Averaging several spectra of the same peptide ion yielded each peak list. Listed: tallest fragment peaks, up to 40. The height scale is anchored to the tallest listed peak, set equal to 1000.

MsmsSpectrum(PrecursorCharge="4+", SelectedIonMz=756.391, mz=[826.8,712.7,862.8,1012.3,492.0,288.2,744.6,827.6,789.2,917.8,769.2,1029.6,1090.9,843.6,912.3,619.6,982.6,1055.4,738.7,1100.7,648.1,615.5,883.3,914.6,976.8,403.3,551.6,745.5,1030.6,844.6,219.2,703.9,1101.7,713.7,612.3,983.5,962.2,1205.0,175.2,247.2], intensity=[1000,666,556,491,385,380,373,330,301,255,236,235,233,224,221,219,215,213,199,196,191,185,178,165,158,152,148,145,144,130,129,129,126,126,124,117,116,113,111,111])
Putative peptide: RKRPEEADPSAGELDLSAADAVEVLDLR
Confidence in the match: 99%
Modifications: none | Explained intensity: 71% | Order not fixed by the main ion series: R1-D8, P9-A11, S17-A18, V24-L25
Matched peaks: 175.2 -> y1; 288.2 -> y2; 403.3 -> y3; 492.0 -> b8++; 615.5 -> y5; 619.6 -> b11++; 648.1 -> b12++; 712.7 -> b13++; 744.6 -> y6; 745.5 -> y6 isotope; 769.2 -> b14++; 826.8 -> b15++; 843.6 -> y7; 844.6 -> y7 isotope; 883.3 -> b16++; 914.6 -> y8; 962.2 -> b18++; 982.6 -> b8; 983.5 -> b8 isotope; 1012.3 -> y20-H2O++; 1029.6 -> y9; 1030.6 -> y9 isotope; 1055.4 -> b20++; 1090.9 -> b21++; 1100.7 -> y10; 1101.7 -> y10 isotope; 1205.0 -> b23++

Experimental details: The material is from Zea mays. Note that fragmentation was by HCD. Fragment masses are of low resolution, good to about 0.5 m/z.